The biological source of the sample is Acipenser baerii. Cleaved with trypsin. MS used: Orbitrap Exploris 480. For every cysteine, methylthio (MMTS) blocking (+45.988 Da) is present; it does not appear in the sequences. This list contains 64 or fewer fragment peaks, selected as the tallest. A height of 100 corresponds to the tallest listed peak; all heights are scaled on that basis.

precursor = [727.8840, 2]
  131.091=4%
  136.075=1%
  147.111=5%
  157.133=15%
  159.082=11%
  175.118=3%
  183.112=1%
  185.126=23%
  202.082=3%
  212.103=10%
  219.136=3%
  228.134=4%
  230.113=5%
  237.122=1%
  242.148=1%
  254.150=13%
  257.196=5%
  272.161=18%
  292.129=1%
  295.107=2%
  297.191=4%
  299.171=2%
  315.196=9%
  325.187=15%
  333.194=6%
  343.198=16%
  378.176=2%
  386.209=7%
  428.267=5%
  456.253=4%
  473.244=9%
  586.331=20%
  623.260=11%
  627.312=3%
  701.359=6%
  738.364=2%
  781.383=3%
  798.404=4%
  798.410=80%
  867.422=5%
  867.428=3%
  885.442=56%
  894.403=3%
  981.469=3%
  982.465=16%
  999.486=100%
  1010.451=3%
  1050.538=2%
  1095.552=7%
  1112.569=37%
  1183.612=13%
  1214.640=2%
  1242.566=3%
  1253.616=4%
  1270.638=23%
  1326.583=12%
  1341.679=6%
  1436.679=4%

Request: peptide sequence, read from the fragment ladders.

In neutral form, the 2+ precursor at m/z 727.8840 has a mass of 1453.753 Da.

y series, C-terminal end first, starting from the mass of water plus a proton (19.018):
y1 175.118: +156.100 = R
y(n) 473.244: +298.126 = a gap of unknown composition
y(n) 586.331: +113.087 = L/I
y(n) 701.359: +115.028 = D
y(n) 798.410: +97.051 = P
y(n) 885.442: +87.032 = S
y(n) 999.486: +114.044 = N
y(n) 1112.569: +113.083 = L/I
y(n) 1270.638: +158.069 = a gap, perhaps A + S, or G + T
y(n) 1341.679: +71.041 = A
Whole peptide (MH+) minus the last y ion: 113.08 = L/I

b ladder (N-terminus first), start = proton (1.007):
b2 185.126: +184.119 = a gap, perhaps A + L/I
b3 272.161: +87.035 = S
b4 343.198: +71.037 = A

Together the steps give LASALNSPDL<gap 298.126>R, with each open stretch written as its mass. Leu and Ile weigh the same, so both are written L.

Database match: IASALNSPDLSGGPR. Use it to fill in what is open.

298.126 = SGGP (calculated 298.128)
Calculated mass 1453.753 Da; observed 1453.753 Da.

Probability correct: 0.99
Peak labels: 157.13: a2, 175.12: y1, 185.13: b2, 202.08: internal NS, 212.10: internal GGP, 228.13: internal LN, 230.11: internal ASA, 254.15: b3-H2O, 272.16: b3, 299.17: internal ALN, 325.19: b4-H2O, 343.20: b4, 473.24: y5, 586.33: y6, 627.31: y13-NH3 2+, 701.36: y7, 781.38: y8-NH3, 798.41: y8, 867.43: y9-H2O, 885.44: y9, 981.47: y10-H2O, 982.47: y10-NH3, 999.49: y10, 1095.55: y11-NH3, 1112.57: y11, 1253.62: y13-NH3, 1270.64: y13, 1341.68: y14